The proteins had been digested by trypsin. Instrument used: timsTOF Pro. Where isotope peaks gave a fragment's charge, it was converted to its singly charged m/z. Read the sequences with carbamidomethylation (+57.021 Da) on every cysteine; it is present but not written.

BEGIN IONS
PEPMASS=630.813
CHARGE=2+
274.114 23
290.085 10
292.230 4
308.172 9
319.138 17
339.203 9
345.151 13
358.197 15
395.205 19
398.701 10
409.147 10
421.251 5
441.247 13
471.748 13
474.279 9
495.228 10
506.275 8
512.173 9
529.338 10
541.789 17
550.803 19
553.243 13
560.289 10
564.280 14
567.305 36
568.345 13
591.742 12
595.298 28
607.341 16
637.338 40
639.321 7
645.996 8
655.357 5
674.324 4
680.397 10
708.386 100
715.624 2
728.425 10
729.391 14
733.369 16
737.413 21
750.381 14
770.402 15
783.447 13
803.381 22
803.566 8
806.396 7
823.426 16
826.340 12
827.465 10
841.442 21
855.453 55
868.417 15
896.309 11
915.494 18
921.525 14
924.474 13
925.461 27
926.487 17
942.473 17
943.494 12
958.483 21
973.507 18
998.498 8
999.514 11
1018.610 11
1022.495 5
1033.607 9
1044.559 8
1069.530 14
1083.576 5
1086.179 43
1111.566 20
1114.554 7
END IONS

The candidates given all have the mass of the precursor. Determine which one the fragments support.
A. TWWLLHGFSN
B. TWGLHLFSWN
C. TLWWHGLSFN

B fits best. For the b and y ions, the match counts are 2 for A, 10 for B and 1 for C.

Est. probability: 0.98
Peak identities: 308.172 (int GLH) | 319.138 (y2) | 345.151 (b3) | 471.748 (b8++) | 553.243 (y4) | 567.305 (a5) | 595.298 (b5) | 708.386 (b6) | 803.381 (y6) | 855.453 (b7) | 924.474 (b8-H2O) | 942.473 (b8) | 973.507 (y8)